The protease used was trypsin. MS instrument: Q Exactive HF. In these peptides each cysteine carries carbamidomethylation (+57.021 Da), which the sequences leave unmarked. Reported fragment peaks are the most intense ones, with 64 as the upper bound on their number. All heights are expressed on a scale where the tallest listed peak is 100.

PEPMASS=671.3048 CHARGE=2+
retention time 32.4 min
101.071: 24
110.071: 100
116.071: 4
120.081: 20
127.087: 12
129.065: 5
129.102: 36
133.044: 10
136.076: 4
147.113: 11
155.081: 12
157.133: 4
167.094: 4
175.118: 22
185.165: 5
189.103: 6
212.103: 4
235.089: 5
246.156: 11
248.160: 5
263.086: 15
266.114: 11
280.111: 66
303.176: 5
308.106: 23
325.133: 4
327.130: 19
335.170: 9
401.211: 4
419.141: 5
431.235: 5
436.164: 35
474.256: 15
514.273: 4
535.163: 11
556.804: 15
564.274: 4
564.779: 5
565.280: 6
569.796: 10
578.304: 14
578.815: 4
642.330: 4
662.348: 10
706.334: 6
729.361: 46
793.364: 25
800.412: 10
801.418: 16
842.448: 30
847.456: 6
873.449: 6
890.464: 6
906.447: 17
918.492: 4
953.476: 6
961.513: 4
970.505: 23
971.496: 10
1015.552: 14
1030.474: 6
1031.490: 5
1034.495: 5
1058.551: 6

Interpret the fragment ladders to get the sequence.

The precursor has m/z 671.3048 and charge 2+, which gives a neutral mass of 1340.595 Da.

y ladder, read from the C-terminal end, beginning with water plus a proton (19.018):
y1 175.118: +156.100 = R
y2 303.176: +128.058 = Q
y3 431.235: +128.059 = Q
y5 706.334: +275.099 = a mass that would fit M(+15.99) + Q
y6 793.364: +87.030 = S
y7 906.447: +113.083 = L/I
y8 1034.495: +128.048 = Q
Step from the final y ion to the whole peptide (MH+): 307.11 = a mass that would fit C(+57.02) + F

b series read N-terminus first; origin at a proton (1.007):
b2 308.106: +307.099 = a mass that would fit C(+57.02) + F
b3 436.164: +128.058 = Q

From these steps alone: [307.099]QLS[275.099]QQR. Each L may be isoleucine.

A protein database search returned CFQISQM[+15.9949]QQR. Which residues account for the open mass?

The gap of 307.099 is C[+57.0215]F, calculated 307.099.
The gap of 275.099 is QM[+15.9949], calculated 275.094.
Total: 1340.597 Da calculated, 1340.595 Da from the precursor.

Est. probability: 99%
Assignments: a2 (280.111), y6-CH4SO (729.361), b3 (436.164), y7-CH4SO (842.448), y6 (793.364), imm(Q) (101.071), y8-CH4SO (970.505), b2 (308.106), y1 (175.118), imm(F) (120.081), y7 (906.447), a1 (133.044), y5 (706.334), y3 (431.235), y8 (1034.495), b3-NH3 (419.141), y2 (303.176), y5-CH4SO (642.330), y4-CH4SO (514.273)